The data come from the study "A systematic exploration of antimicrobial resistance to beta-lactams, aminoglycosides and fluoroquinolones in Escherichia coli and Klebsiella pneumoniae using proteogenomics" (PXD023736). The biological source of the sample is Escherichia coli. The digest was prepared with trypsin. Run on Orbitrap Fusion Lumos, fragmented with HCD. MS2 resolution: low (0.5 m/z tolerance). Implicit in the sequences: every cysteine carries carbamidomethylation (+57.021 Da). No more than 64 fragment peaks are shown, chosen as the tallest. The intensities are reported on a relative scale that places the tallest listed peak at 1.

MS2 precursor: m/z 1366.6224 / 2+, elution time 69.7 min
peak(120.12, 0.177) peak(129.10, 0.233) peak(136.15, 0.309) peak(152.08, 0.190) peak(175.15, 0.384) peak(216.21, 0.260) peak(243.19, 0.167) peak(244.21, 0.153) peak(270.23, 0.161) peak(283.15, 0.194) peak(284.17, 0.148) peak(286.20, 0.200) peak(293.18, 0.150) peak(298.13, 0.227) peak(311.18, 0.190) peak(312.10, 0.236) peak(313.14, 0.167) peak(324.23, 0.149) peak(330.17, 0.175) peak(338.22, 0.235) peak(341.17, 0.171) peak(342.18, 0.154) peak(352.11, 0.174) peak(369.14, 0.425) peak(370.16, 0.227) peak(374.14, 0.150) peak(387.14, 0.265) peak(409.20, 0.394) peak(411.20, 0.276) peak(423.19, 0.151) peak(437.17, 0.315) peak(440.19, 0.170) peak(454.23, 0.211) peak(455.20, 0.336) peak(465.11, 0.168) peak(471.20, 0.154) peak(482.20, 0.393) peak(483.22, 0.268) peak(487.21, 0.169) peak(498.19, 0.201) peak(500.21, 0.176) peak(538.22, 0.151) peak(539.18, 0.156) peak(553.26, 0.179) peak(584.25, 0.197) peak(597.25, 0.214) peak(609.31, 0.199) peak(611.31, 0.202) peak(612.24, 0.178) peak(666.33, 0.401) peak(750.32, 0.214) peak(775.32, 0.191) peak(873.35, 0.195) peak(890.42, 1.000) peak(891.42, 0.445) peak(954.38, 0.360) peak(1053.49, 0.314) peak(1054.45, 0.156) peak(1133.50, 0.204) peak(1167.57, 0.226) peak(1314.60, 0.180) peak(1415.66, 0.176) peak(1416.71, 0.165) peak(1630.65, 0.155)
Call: GGGNTIEYFVNTTFNYPTM[Oxidation]AEAYR (high)
PTMs: oxidation on M19
Chemical formula: C122H174N30O40S
Monoisotopic mass: 2731.2224 Da
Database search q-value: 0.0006
Stretches of unproven order: G1-N4, E7-Y16, P17-M19
Labelled peaks:
m/z 120.12: Imm-F
m/z 136.15: Imm-Y
m/z 175.15: y1
m/z 286.20: b4
m/z 338.22: y2
m/z 369.14: b5-H2O
m/z 387.14: b5
m/z 409.20: y3
m/z 482.20: b6-H2O
m/z 500.21: b6
m/z 538.22: y4
m/z 609.31: y5
m/z 611.31: b7-H2O
m/z 775.32: b8-NH3
m/z 954.38: y8